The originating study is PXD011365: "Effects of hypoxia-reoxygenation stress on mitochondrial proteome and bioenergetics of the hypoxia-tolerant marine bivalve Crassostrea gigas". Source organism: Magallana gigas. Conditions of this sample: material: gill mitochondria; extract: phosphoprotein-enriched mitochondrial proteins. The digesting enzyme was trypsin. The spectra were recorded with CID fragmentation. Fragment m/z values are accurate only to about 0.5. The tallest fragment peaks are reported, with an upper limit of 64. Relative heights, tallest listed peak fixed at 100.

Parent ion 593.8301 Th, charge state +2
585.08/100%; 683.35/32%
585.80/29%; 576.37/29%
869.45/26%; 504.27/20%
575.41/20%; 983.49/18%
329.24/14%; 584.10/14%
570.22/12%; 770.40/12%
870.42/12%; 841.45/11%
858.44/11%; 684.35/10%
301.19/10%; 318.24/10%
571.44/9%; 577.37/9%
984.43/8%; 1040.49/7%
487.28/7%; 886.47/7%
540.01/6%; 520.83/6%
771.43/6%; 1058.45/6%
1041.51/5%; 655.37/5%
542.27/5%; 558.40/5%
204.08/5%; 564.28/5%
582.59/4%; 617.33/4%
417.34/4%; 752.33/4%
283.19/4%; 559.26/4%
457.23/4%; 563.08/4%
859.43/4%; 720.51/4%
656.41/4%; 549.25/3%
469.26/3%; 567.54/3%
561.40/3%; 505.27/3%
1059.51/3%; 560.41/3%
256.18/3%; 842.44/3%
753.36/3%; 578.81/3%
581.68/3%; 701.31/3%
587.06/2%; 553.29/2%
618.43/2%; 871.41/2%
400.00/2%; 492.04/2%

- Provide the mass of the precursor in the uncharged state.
  It comes to 1185.646 Da, via (m/z − 1.00728) × 2.

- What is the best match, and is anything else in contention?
  1. RGDQILSVNGK [firm]

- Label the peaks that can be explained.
  y2 (204.08), a3 or y3-NH3 (301.19), y3 (318.24), b3 (329.24), y4 (417.34), b4 (457.23), y5 (504.27), y5 isotope (505.27), a5 (542.27), b5-NH3 (553.29), b5 (570.22), p-H2O++ (585.08), p-NH3++ (585.80), y6 (617.33), a6 (655.37), b6 (683.35), b6 isotope (684.35), b7-H2O (752.33), b7 (770.40), b7 isotope (771.43), y8-NH3 or a8 (841.45), y8 (858.44), y8 isotope (859.43), b8 (869.45), b8 isotope (870.42), b9 (983.49), b9 isotope (984.43), b10 (1040.49), b10 isotope (1041.51)